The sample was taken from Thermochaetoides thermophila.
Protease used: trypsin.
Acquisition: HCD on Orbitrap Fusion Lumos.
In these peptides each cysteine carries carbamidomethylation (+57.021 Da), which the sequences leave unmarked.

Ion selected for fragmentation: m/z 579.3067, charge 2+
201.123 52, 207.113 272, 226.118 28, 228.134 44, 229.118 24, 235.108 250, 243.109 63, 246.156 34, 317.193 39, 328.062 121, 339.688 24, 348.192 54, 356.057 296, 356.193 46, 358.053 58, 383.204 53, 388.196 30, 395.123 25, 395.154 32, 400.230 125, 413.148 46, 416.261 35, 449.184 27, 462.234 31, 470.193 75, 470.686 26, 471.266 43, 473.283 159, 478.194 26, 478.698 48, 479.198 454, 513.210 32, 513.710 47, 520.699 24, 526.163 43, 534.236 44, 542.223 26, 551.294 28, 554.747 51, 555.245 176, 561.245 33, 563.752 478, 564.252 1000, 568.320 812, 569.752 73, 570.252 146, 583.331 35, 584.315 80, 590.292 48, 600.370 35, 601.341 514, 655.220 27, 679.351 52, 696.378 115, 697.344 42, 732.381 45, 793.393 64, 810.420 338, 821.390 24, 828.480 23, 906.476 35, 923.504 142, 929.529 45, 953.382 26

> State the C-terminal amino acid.
R, that is, arginine.

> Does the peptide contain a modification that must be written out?
The answer is no.

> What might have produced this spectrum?
#1 SFINQPAPQR 0.99

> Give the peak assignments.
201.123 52 [unknown], 207.113 272 [a2], 226.118 28 [unknown], 228.134 44 [unknown], 229.118 24 [unknown], 235.108 250 [b2], 243.109 63 [unknown], 246.156 34 [unknown], 317.193 39 [unknown], 328.062 121 [unknown], 339.688 24 [unknown], 348.192 54 [b3], 356.057 296 [unknown], 356.193 46 [int. INQ], 358.053 58 [unknown], 383.204 53 [y3-NH3], 388.196 30 [unknown], 395.123 25 [unknown], 395.154 32 [unknown], 400.230 125 [y3], 413.148 46 [unknown], 416.261 35 [unknown], 449.184 27 [unknown], 462.234 31 [b4], 470.193 75 [unknown], 470.686 26 [unknown], 471.266 43 [y4], 473.283 159 [unknown], 478.194 26 [unknown], 478.698 48 [unknown], 479.198 454 [unknown], 513.210 32 [unknown], 513.710 47 [unknown], 520.699 24 [unknown], 526.163 43 [unknown], 534.236 44 [unknown], 542.223 26 [unknown], 551.294 28 [y5-NH3], 554.747 51 [unknown], 555.245 176 [unknown], 561.245 33 [unknown], 563.752 478 [unknown], 564.252 1000 [unknown], 568.320 812 [y5], 569.752 73 [unknown], 570.252 146 [unknown], 583.331 35 [unknown], 584.315 80 [unknown], 590.292 48 [b5], 600.370 35 [unknown], 601.341 514 [unknown], 655.220 27 [unknown], 679.351 52 [y6-NH3], 696.378 115 [y6], 697.344 42 [unknown], 732.381 45 [unknown], 793.393 64 [y7-NH3], 810.420 338 [y7], 821.390 24 [unknown], 828.480 23 [unknown], 906.476 35 [y8-NH3], 923.504 142 [y8], 929.529 45 [unknown], 953.382 26 [unknown]

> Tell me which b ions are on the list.
b2, b3, b4 and b5.

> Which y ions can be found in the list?
y3, y4, y5, y6, y7 and y8.

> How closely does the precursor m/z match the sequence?
A theoretical m/z of 579.3067 puts the error at -0.1 ppm.

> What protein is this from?
Large ribosomal subunit protein uL23m (CTHT_0033240, G0S5K1, Chaetomium thermophilum), residues 76 to 85.